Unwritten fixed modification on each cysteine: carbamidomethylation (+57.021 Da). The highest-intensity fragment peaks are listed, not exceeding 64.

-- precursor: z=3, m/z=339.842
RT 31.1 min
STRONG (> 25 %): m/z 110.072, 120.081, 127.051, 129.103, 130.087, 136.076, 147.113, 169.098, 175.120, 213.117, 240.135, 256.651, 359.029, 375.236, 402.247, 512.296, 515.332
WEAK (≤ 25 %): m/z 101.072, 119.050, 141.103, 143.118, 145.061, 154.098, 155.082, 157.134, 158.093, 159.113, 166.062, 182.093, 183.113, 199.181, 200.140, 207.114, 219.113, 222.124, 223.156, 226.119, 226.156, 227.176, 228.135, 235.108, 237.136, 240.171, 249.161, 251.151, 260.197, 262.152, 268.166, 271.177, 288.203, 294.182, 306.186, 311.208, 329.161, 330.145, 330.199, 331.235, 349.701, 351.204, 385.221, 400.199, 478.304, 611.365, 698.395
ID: GDFSVHISR
Probability correct: 99%
Modified residues: none | Chemical formula: C44H68N14O14 | Explained intensity: 26% | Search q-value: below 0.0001 | Order not shown by the fragments: G1-F3
Peak identities: imm(H) (110.072); imm(F) (120.081); a2 (145.061); y1-NH3 (158.093); y1 (175.120); y4^2 (256.651); y2 (262.152); y5^2 (306.186); y6^2 (349.701); y3 (375.236); y4 (512.296); y5 (611.365); y6 (698.395)

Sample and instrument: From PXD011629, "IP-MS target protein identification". The sample: material: SDS-PAGE gel band of immunoprecipitate; treatment: immunoprecipitation with monoclonal antibody; extract: antibody pull-down, in-gel digest. The digesting enzyme was trypsin. Precursors were fragmented using HCD.